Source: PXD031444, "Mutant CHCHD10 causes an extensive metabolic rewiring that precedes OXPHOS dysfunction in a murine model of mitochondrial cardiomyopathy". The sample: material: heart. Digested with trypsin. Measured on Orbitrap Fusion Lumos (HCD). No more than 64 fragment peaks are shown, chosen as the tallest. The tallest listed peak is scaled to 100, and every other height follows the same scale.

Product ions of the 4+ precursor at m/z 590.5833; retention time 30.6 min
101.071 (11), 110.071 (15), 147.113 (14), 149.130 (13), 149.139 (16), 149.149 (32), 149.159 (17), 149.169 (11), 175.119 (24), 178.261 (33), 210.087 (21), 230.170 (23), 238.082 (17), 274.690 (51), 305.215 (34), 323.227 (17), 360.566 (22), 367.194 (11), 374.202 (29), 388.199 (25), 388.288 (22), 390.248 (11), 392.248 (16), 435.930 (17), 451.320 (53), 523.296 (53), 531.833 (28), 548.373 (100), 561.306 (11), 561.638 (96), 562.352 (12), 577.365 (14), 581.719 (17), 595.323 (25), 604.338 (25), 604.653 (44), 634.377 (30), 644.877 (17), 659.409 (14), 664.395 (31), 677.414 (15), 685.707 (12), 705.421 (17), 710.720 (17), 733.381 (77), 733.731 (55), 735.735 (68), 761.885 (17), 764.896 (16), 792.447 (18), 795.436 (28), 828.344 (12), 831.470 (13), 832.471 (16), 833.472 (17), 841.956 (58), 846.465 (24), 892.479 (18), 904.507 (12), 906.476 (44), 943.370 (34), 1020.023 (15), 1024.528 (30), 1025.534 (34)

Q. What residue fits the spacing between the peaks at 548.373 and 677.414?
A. For a gap of 129.041, the match is glutamate (E), with residue mass 129.043.

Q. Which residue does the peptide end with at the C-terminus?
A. Lysine (K)

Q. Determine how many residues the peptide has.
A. Residue count: 12.

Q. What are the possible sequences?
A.
* (tmtpro)-GRK(tmtpro)EPEFDDEPK(tmtpro), probability 95%

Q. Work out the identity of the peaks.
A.
y1	451.320
y2	548.373
y2²⁺	274.690
y3	677.414
y4	792.447
b4³⁺	360.566
b6³⁺	435.930
b8³⁺	523.296
b9²⁺	841.956
b9³⁺	561.638
b10²⁺	906.476
b10³⁺	604.653
y3-H2O	659.409
b4-NH3²⁺	531.833
b6-NH3²⁺	644.877
cleaved tag	305.215

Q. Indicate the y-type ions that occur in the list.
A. y1, y2, y3 and y4.

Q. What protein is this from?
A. Thyroid hormone receptor-associated protein 3 (Thrap3, Q569Z6), residues 437 to 448.